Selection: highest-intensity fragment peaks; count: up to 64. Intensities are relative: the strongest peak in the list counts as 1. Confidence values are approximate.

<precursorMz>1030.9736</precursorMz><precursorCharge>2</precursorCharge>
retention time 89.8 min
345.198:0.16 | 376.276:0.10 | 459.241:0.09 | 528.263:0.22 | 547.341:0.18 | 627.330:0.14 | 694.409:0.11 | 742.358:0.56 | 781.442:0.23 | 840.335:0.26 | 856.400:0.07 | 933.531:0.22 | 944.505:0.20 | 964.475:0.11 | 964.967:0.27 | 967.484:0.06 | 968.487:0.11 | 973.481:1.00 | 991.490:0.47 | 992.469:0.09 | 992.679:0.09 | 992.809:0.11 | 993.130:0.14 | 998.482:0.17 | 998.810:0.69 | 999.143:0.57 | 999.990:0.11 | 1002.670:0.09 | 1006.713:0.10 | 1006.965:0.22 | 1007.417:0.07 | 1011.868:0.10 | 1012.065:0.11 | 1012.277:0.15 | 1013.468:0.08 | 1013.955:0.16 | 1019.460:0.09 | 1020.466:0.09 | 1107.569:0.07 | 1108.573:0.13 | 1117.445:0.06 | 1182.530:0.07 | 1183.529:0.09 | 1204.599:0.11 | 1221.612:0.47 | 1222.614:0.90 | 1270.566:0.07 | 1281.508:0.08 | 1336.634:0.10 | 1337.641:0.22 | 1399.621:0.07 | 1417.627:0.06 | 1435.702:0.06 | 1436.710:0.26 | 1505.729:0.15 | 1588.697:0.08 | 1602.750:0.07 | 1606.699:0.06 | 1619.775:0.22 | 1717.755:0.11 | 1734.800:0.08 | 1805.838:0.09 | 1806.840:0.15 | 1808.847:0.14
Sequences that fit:
* (tmt)-DNS(ph)VDNYYSFGNK(tmt), probability 99%
Error: +1.6 ppm
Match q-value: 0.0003
Species: Plasmodium falciparum
Observed mass: 2059.933 Da
Peak labels:
345.198:0.16 b1 | 376.276:0.10 y1 | 459.241:0.09 b2 | 528.263:0.22 b3-H3PO4 | 547.341:0.18 y3 | 627.330:0.14 b4-H3PO4 | 694.409:0.11 y4 | 742.358:0.56 b5-H3PO4 | 781.442:0.23 y5 | 840.335:0.26 b5 | 856.400:0.07 b6-H3PO4 | 933.531:0.22 none | 944.505:0.20 y6 | 964.475:0.11 none | 964.967:0.27 none | 967.484:0.06 none | 968.487:0.11 none | 973.481:1.00 none | 991.490:0.47 none | 992.469:0.09 none | 992.679:0.09 none | 992.809:0.11 none | 993.130:0.14 none | 998.482:0.17 none | 998.810:0.69 none | 999.143:0.57 none | 999.990:0.11 none | 1002.670:0.09 none | 1006.713:0.10 none | 1006.965:0.22 none | 1007.417:0.07 none | 1011.868:0.10 none | 1012.065:0.11 none | 1012.277:0.15 none | 1013.468:0.08 none | 1013.955:0.16 none | 1019.460:0.09 b7-H3PO4 | 1020.466:0.09 b7-H3PO4 isotope | 1107.569:0.07 y7 | 1108.573:0.13 none | 1117.445:0.06 b7 | 1182.530:0.07 b8-H3PO4 | 1183.529:0.09 b8-H3PO4 isotope | 1204.599:0.11 none | 1221.612:0.47 y8 | 1222.614:0.90 none | 1270.566:0.07 none | 1281.508:0.08 none | 1336.634:0.10 y9 | 1337.641:0.22 none | 1399.621:0.07 none | 1417.627:0.06 none | 1435.702:0.06 y10 | 1436.710:0.26 none | 1505.729:0.15 none | 1588.697:0.08 none | 1602.750:0.07 none | 1606.699:0.06 none | 1619.775:0.22 none | 1717.755:0.11 none | 1734.800:0.08 none | 1805.838:0.09 none | 1806.840:0.15 none | 1808.847:0.14 none

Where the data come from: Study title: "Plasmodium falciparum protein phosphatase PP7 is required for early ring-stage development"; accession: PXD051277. Sample origin: Plasmodium falciparum 3D7. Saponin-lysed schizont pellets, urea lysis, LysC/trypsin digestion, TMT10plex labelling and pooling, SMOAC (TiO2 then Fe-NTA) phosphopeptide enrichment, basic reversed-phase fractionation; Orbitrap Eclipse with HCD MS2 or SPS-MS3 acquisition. Recorded for this sample: strain: 3D7 DiCre PP7-HA:loxP; material: schizonts (saponin-lysed parasite pellet); medium: RPMI 1640 with Albumax II in human erythrocytes; extract: SMOAC phosphopeptide enrichment, basic reversed-phase fractionation; tmt channels: vehicle (DMSO) vs rapamycin-induced PP7 disruption, 5 each; fraction: fraction 4. The digest was prepared with trypsin. Measured on Orbitrap Eclipse (CID).